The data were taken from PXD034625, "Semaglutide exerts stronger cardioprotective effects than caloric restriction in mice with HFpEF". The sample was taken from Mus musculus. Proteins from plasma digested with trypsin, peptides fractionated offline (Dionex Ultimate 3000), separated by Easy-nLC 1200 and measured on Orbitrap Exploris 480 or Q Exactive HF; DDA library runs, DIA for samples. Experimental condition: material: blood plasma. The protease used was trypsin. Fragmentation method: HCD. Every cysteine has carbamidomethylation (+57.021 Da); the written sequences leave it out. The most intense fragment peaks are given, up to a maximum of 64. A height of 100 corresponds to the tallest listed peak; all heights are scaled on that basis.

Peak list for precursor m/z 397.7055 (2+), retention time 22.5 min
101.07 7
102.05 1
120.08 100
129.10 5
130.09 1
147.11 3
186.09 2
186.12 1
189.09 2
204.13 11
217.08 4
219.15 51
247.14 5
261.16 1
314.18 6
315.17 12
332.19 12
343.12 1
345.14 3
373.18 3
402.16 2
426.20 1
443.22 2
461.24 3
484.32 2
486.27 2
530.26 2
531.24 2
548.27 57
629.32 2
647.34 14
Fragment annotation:
* 101.07 = imm. Q
* 102.05 = imm. E
* 120.08 = imm. F
* 129.10 = y1-H2O
* 130.09 = y1-NH3
* 147.11 = y1
* 186.09 = int. QG
* 186.12 = y2-H2O
* 189.09 = int. SE-CO
* 204.13 = y2
* 217.08 = int. SE
* 219.15 = a2
* 247.14 = b2
* 314.18 = y3-H2O
* 315.17 = y3-NH3
* 332.19 = y3
* 345.14 = int. SEQ
* 402.16 = int. SEQG
* 443.22 = y4-H2O
* 461.24 = y4
* 530.26 = y5-H2O
* 531.24 = y5-NH3
* 548.27 = y5
* 629.32 = y6-H2O
* 647.34 = y6
Proposed peptide: FVSEQGK
ID confidence: 0.99
PTMs: none
Calculated mass: 793.3970 Da
Precursor mass error: -0.7 ppm
Explained intensity: 97%
Specificity: one end was not made by the enzyme
Order not shown by the fragments: none